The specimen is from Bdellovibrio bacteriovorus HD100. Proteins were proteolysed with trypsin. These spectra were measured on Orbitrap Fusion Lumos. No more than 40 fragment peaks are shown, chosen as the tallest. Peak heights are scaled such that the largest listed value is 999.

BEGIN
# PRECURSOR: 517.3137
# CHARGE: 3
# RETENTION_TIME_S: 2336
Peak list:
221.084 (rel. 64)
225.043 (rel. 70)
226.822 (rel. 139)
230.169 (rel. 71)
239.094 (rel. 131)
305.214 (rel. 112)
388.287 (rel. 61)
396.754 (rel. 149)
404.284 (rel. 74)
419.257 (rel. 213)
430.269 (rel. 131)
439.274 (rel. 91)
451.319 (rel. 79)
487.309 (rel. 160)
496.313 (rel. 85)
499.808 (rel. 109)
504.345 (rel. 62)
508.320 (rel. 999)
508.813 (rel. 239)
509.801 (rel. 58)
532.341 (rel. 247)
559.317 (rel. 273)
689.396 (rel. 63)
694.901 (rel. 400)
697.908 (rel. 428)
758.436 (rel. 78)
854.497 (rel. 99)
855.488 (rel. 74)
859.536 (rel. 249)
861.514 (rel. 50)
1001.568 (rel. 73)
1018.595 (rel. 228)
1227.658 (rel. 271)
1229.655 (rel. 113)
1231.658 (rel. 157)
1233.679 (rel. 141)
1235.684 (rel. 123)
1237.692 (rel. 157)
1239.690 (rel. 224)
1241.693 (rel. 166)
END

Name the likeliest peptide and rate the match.
(tmtpro)-NIPEANRK(tmtpro)
ID confidence: 98%

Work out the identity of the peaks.
451.319 [y1]; 396.754 [y4^2+]; 1018.595 [y6]; 509.801 [y6^2+]; 419.257 [b1]; 532.341 [b2]; 758.436 [b4]; 1001.568 [y6-NH3]; 504.345 [a2]; 305.214 [intact tag]

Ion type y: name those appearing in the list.
y1, y4 and y6.